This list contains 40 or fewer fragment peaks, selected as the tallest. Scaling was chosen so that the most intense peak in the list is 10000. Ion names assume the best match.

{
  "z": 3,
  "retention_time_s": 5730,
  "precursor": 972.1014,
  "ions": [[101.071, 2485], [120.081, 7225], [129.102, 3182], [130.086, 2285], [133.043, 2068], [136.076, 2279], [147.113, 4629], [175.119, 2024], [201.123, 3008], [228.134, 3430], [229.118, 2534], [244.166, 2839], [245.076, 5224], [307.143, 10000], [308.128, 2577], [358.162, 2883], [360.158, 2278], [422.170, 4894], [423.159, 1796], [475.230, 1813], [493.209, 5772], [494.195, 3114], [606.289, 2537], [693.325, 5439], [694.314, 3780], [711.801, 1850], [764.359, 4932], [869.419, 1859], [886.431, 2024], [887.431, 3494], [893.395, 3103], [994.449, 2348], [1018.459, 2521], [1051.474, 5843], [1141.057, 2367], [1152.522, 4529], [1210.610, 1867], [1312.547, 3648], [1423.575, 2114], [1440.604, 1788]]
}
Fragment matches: [(147.113, "y1 +K"), (307.143, "y2 +C(+57.02)"), (422.170, "y3 +D"), (493.209, "y4 +A"), (606.289, "y5 +L"), (693.325, "y6 +S"), (764.359, "y7 +A"), (893.395, "y8 +E"), (994.449, "y9 +T"), (1051.474, "y10 +G"), (1152.522, "y11 +T"), (1312.547, "y12 +C(+57.02)"), (1440.604, "y13 +Q"), (887.431, "b10"), (1018.459, "b11 +M"), (129.102, "y1-H2O"), (130.086, "y1-NH3"), (1423.575, "y13-NH3"), (711.801, "y13-H2O^2"), (869.419, "b10-H2O"), (201.123, "internal SL"), (228.134, "internal VQ"), (229.118, "internal LD"), (245.076, "internal DE"), (358.162, "internal LDE"), (360.158, "internal MLD"), (101.071, "immonium Q"), (120.081, "immonium F"), (133.043, "immonium C(cam)")]
Peptide: AAFGQ(+0.98)GSGPIMLDEVQC(+57.02)TGTEASLADC(+57.02)K
Chance of being right: 0.40
Alternative assignments: AAFGQGSGPIMLDEVQC(+57.02)TGTEASLADC(+57.02)K as its M+1 isotope (prob. 0.05); other (prob. 0.55)
Observed mass: 2913.282 Da

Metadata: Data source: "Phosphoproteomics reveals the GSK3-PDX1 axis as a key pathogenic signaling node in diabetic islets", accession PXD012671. The study covers Homo sapiens and Mus musculus. Proteolysis: trypsin. Fragmentation was carried out by HCD, with Q Exactive as the instrument.